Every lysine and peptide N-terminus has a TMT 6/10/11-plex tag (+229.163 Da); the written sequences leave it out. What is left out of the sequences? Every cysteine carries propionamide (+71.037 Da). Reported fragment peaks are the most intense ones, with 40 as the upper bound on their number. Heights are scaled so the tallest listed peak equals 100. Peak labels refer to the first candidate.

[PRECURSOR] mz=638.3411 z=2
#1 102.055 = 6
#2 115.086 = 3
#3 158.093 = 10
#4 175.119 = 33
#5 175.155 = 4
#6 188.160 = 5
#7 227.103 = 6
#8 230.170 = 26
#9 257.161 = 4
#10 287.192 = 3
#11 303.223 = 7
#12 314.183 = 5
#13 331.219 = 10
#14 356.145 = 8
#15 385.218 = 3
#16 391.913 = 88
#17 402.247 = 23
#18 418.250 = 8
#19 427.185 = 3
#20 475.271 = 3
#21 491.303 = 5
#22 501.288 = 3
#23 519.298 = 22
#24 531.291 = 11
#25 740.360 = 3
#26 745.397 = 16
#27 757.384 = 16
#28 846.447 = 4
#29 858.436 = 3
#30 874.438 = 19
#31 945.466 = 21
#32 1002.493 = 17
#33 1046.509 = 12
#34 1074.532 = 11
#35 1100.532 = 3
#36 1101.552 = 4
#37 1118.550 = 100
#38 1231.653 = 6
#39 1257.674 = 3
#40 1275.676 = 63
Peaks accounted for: 102.055 [immonium E], 158.093 [y1-NH3], 175.119 [y1], 227.103 [internal PE], 230.170 [tag ion], 257.161 [y2-NH3], 303.223 [a1], 314.183 [y3-NH3], 331.219 [b1], 356.145 [internal PEE], 385.218 [y4-NH3], 402.247 [y4], 418.250 [b2], 427.185 [internal PEEA], 491.303 [a3], 501.288 [b3-H2O], 519.298 [b3], 531.291 [y5], 740.360 [y7-NH3], 745.397 [b5], 757.384 [y7], 846.447 [a6], 858.436 [y8], 874.438 [b6], 945.466 [b7], 1002.493 [b8], 1275.676 [prec]
Potential peptides:
1. TSTPEEAGVR [almost certain, 99%]
Modified residues: only the fixed ones | Calculated monoisotopic mass: 1274.6669 Da | Precursor mass error: +0.6 ppm | Intensity explained: 59% | Backbone bonds with an ion: 8 of 9 | Observed mass: 1274.668 Da

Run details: The specimen is from Mus musculus. Conditions of this sample: material: brain myelin; mixed conditions: wild type and FA2H knockout at 6, 13 and 17 months. Protein digestion was performed with trypsin. Data were collected on LTQ Orbitrap Velos. Fragments with a clear isotope pattern were recalculated as singly charged ions.